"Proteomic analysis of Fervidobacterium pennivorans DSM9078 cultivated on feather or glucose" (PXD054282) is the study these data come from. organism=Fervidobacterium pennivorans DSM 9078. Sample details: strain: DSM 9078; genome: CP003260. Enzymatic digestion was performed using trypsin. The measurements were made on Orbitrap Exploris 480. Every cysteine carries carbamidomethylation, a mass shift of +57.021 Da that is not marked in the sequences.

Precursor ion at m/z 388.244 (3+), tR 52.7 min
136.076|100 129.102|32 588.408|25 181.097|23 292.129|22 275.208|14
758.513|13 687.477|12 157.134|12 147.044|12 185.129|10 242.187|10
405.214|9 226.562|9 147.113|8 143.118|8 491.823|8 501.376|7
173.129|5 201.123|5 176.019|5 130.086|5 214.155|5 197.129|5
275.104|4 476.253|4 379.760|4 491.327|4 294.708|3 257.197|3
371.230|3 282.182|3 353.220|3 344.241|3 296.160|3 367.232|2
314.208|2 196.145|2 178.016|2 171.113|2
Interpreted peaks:
147.113,y1+
275.208,y2+
501.376,y4+
588.408,y5+
294.708,y5++
687.477,y6+
344.241,y6++
758.513,y7+
379.760,y7++
292.129,b2+
405.214,b3+
476.253,b4+
129.102,y1-H2O+
130.086,y1-NH3+
257.197,y2-H2O+
491.327,y9-H2O++
491.823,y9-NH3++
275.104,b2-NH3+
143.118,int AV-CO
157.134,int LA-CO
171.113,int AV
173.129,int SL-CO
185.129,int LA
201.123,int SL
242.187,int LK
314.208,int SLL
371.230,int LAVS
136.076,immonium Y
Ranking: {"YQLAVSLLKK": "99%"}
Modified residues: none | Bonds covered: 7 of 9 | From protein: ABC-type dipeptide transport system, periplasmic component (Ferpe_1462, H9UDD8) | Protein positions: 392-401 | Organism: Fervidobacterium pennivorans | Measured neutral mass: 1161.710 Da | Order taken from the database: Y1-Q2